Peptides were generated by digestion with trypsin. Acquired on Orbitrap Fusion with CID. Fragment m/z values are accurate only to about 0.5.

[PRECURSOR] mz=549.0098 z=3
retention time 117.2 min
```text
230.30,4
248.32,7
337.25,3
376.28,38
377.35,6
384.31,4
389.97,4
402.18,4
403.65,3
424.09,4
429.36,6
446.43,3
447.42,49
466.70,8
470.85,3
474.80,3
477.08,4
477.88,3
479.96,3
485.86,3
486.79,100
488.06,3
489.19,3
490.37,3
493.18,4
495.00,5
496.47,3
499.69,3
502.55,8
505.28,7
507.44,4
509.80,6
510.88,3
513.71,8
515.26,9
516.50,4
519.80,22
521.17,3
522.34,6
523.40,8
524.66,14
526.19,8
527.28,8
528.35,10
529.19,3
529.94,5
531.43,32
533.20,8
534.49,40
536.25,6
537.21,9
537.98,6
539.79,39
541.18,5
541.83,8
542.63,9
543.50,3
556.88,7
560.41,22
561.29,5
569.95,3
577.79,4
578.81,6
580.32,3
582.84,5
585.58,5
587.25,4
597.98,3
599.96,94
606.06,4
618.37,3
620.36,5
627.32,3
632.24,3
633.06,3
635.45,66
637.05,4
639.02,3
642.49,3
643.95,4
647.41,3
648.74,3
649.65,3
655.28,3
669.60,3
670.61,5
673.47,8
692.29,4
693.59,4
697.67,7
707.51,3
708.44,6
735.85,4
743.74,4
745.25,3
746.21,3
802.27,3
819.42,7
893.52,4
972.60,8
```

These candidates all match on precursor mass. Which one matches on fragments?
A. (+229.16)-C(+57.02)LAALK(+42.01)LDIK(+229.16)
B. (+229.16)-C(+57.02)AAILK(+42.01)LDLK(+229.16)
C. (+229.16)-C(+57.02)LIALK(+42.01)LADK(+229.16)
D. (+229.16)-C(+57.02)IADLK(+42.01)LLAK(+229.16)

Answer: D
A count of matched b and y ions gives 7 for A, 7 for B, 8 for C and 13 for D.

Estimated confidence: 98%
Peaks accounted for:
376.28	y(1)
377.35	y(1) M+1
447.42	y(2)
486.79	b(6)^2+
534.49	b(7)-H2O^2+
560.41	y(3)
561.29	y(3) M+1
599.96	b(8)^2+
635.45	b(9)^2+
673.47	y(4)
972.60	b(6)